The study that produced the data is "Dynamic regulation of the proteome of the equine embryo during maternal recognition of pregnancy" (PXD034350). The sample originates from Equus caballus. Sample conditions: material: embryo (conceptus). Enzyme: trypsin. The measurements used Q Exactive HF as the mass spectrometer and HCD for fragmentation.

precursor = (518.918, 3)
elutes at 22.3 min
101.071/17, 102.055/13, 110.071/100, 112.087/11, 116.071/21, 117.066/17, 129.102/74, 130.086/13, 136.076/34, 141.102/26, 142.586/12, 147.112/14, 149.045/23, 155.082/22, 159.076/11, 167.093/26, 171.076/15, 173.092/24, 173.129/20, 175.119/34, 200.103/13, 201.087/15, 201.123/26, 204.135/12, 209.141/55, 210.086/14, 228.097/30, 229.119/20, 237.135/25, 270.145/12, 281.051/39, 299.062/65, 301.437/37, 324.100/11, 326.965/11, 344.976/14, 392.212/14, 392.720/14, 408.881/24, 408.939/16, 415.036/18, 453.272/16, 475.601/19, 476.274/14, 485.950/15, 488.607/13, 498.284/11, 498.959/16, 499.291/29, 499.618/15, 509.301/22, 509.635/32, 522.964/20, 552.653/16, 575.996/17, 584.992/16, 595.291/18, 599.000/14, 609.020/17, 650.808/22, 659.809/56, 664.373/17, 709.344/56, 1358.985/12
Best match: HVESFGDREHVSR
Probability: 99%
Elemental formula: C65H99N23O22; Monoisotopic mass: 1553.7335 Da; Share of listed intensity explained: 28%; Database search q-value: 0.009; Source protein: LDL receptor related protein associated protein 1 (LRPAP1, F7C9H8); Observed mass: 1553.732 Da; Residues the ladder does not order: S4-D7, R8-E9, H10-S12
What each peak is: [(102.06, "immonium E"), (110.07, "immonium H"), (112.09, "immonium R-NH3"), (175.12, "y1"), (209.14, "a2"), (237.14, "b2"), (392.21, "y6++"), (498.28, "y4"), (595.29, "y10++"), (650.81, "y11-H2O++"), (659.81, "y11++"), (709.34, "y12++")]